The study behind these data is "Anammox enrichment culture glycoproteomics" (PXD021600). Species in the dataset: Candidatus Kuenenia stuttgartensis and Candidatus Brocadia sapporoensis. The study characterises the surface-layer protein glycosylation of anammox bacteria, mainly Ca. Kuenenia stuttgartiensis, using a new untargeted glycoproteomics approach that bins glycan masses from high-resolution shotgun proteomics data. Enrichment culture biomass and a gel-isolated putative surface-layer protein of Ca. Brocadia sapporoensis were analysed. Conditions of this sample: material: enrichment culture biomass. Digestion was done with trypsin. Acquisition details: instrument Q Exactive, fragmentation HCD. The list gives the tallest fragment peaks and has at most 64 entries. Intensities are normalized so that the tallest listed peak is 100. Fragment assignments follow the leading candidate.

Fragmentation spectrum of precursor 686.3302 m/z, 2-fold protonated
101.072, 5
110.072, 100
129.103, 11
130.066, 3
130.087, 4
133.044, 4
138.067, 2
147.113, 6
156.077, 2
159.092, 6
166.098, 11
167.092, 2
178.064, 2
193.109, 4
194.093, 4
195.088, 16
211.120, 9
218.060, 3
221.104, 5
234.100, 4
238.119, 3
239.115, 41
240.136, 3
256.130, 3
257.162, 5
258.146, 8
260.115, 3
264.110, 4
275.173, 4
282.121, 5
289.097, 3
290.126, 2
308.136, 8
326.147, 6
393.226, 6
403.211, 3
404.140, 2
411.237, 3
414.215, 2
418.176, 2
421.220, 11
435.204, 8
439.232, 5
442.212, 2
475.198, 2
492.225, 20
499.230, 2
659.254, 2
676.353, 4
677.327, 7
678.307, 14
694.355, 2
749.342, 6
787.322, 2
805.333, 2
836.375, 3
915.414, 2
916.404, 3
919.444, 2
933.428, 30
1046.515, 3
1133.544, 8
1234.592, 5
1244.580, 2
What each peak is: 147.11 = y1; 275.17 = y2; 435.20 = y3; 492.23 = y4; 678.31 = y5; 749.34 = y6; 836.38 = y7; 933.43 = y8; 1046.52 = y9; 1133.54 = y10; 1234.59 = y11; 239.12 = b2; 326.15 = b3; 439.23 = b4; 694.36 = b7; 129.10 = y1-H2O; 130.09 = y1-NH3; 257.16 = y2-H2O; 258.15 = y2-NH3; 418.18 = y3-NH3; 475.20 = y4-NH3; 915.41 = y8-H2O; 916.40 = y8-NH3; 221.10 = b2-H2O; 308.14 = b3-H2O; 421.22 = b4-H2O; 919.44 = b9-H2O; 211.12 = a2; 411.24 = a4; 677.33 = p-H2O²⁺; 218.06 = int GC(cam); 238.12 = int PSA-H2O; 256.13 = int PSA; 289.10 = int C(cam)Q; 404.14 = int WGC(cam); 442.21 = int PSAW; 499.23 = int PSAWG; 101.07 = imm(Q); 110.07 = imm(H); 133.04 = imm(C(cam)); 159.09 = imm(W)
Interpretation: HTSLPSAWGC(cam)QK 0.99
Mods: carbamidomethylation on C10
Elemental formula: C59H90N18O18S
Theoretical neutral mass: 1370.6401 Da
Error: +4.2 ppm
Bond coverage: 11 of 11
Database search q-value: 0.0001
Source protein: Uncharacterized protein (KsCSTR_28180, Q1Q0T5)
Organism: Kuenenia stuttgartiensis
Residues the ladder does not order: none